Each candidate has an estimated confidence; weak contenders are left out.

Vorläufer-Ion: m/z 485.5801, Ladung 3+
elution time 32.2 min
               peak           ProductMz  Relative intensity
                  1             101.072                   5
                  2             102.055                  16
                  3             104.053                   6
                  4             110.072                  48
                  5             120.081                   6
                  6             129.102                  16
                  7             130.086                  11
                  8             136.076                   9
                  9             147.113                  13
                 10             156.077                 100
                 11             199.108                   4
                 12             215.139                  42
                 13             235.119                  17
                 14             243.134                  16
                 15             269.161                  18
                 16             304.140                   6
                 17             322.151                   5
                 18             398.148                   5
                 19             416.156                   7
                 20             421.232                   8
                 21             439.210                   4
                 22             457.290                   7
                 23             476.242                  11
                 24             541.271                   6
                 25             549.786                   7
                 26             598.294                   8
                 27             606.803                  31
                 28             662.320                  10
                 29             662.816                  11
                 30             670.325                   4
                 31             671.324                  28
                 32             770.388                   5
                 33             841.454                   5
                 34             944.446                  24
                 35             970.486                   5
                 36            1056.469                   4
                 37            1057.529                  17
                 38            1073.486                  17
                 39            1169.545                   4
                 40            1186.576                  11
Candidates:
  LENQETRVSEIH (99%)
Monoisotopic mass: 1453.7161 Da
Error: +1.6 ppm
Matched intensity: 68%
Cleavages seen: 8 of 11
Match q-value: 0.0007
Source protein: Rho GTPase-activating protein 26 (Arhgap26, Q6ZQ82)
Protein positions: 479-490
Order not shown by the fragments: Q4-E5, T6-V8
Fragment assignments: 101.072 = imm(Q), 102.055 = imm(E), 110.072 = imm(H), 156.077 = y1, 215.139 = a2, 243.134 = b2, 269.161 = y2, 421.232 = y7 2+, 541.271 = y9-NH3 2+, 549.786 = y9 2+, 598.294 = y10-NH3 2+, 606.803 = y10 2+, 662.320 = y11-H2O 2+, 662.816 = y11-NH3 2+, 671.324 = y11 2+, 841.454 = y7, 970.486 = b8, 1057.529 = b9, 1169.545 = b10-NH3, 1186.576 = b10

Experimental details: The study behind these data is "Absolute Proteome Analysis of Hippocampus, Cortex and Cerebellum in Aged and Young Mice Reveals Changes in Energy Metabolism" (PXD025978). The origin of the sample is Mus musculus. Sample conditions: strain: C57BL/10J; extract: SDS lysate, MED FASP LysC and trypsin digest. enzyme=trypsin. Spectra from Q Exactive HF, fragmentation method HCD.